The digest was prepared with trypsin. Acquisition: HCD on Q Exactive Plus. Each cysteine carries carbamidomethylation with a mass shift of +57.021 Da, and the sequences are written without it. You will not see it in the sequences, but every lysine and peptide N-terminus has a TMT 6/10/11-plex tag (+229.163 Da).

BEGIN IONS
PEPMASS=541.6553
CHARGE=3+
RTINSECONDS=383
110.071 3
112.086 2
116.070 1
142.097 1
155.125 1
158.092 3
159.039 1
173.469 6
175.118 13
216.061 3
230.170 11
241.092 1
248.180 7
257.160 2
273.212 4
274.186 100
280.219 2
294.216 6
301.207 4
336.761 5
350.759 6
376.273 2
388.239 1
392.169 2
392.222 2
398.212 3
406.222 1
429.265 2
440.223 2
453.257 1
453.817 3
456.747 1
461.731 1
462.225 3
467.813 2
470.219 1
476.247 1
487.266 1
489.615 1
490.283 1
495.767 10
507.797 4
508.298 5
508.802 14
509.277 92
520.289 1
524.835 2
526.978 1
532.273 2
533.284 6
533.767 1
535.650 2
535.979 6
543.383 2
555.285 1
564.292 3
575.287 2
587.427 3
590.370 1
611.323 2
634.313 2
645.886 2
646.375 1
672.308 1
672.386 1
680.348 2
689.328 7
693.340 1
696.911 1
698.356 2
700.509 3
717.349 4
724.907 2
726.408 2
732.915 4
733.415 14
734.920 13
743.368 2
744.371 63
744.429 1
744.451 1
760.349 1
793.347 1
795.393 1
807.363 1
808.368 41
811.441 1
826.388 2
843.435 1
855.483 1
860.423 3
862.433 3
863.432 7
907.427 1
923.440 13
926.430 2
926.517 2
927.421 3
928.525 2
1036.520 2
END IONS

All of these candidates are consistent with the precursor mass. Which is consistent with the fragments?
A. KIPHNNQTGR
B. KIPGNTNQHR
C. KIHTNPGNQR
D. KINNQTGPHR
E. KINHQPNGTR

Chosen: A (KIPHNNQTGR).

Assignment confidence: 0.99
Fragment matches: 175.118 y1; 923.440 y8; 230.170 tag ion; 689.328 y6; 350.759 b2²⁺; 294.216 b1²⁺; 535.979 precursor-NH3³⁺; 158.092 y1-NH3; 462.225 y8²⁺; 587.427 b1; 700.509 b2; 110.071 immonium H; 826.388 y7; 467.813 b4²⁺; 1036.520 y9; 524.835 b5²⁺; 535.650 precursor-H2O³⁺; 112.086 immonium R-NH3; 645.886 b7²⁺; 575.287 y5; 672.308 y6-NH3
Looks chimeric with: AM[Oxidation]GTSDVR, 2+, precursor 541.28. Ions: 274.186 y2; 476.247 y4; 634.313 y6; 693.340 b5; 808.368 b6